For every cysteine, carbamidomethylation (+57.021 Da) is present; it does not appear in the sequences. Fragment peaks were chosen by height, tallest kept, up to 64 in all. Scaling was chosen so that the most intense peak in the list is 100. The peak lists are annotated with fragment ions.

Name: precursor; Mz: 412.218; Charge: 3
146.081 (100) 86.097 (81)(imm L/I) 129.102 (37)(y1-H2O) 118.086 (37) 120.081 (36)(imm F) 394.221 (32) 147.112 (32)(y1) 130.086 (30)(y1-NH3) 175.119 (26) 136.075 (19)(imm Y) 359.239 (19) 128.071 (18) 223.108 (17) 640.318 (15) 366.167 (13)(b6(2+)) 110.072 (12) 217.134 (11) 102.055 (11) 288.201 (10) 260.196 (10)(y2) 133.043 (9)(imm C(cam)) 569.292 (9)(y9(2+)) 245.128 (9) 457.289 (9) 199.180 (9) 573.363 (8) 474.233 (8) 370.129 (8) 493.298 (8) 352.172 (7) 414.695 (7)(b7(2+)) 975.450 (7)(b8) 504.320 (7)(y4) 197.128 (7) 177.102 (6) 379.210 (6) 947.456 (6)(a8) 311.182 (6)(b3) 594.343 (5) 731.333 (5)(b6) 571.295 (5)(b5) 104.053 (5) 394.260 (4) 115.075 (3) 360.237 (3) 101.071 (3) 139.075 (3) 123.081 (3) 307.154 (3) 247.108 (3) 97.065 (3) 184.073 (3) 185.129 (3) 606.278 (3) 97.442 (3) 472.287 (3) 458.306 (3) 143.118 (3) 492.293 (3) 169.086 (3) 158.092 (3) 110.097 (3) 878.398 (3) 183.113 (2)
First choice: PGRPYCPFIK (confident)
Modified residues: only the fixed ones
Formula: C58H87N15O13S
Calculated mass: 1233.6328 Da
Explained intensity: 41%
Cleavages seen: 7 of 9
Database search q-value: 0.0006
Protein's organism: Mus musculus
Observed mass: 1233.632 Da

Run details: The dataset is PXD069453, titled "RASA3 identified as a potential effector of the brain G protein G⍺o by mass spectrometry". Material from Mus musculus was analysed. The sample: material: whole brain lysate immunoprecipitate; treatment: control IgG IP; extract: gel plug in-gel tryptic digest. Digestion enzyme: trypsin. Which instrument and fragmentation? Q Exactive Plus and HCD.